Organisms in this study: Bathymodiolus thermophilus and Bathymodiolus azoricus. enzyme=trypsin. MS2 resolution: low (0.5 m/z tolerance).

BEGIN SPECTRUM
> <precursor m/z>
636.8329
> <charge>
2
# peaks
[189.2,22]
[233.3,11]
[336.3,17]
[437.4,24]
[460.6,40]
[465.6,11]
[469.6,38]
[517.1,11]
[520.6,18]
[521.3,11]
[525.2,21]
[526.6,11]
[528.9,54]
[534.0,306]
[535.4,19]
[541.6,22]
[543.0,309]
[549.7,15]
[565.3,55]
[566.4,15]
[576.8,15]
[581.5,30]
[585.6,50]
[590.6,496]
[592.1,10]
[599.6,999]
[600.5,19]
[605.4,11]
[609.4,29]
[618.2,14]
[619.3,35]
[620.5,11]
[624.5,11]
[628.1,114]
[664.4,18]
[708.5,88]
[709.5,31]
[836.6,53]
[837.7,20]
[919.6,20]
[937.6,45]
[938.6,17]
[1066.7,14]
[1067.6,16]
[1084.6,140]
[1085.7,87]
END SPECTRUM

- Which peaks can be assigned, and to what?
  336.3 → y3 +FLG
437.4 → y4 +T
565.3 → y5 +Q
528.9 → y10^2
609.4 → b6
708.5 → b7 +V
836.6 → b8 +Q
937.6 → b9 +T
1084.6 → b10 +F
543.0 → b10^2
599.6 → b11^2 +L
534.0 → b10-18^2
590.6 → b11-18^2
581.5 → a6
628.1 → precursor-18^2
566.4 → y5 iso1
709.5 → b7 iso1
837.7 → b8 iso1
938.6 → b9 iso1
1085.7 → b10 iso1

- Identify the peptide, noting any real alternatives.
  DTLHAAVQTFLG
Reliability: 0.99

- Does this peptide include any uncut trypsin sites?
  No missed sites.

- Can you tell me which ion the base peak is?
  The ion b11^2 gives the peak at m/z 599.6; it corresponds to the first 11 residues (DTLHAAVQTFL), charge 2+.

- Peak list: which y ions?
  y3, y4, y5 and y10.

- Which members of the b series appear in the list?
  b6, b7, b8, b9, b10 and b11.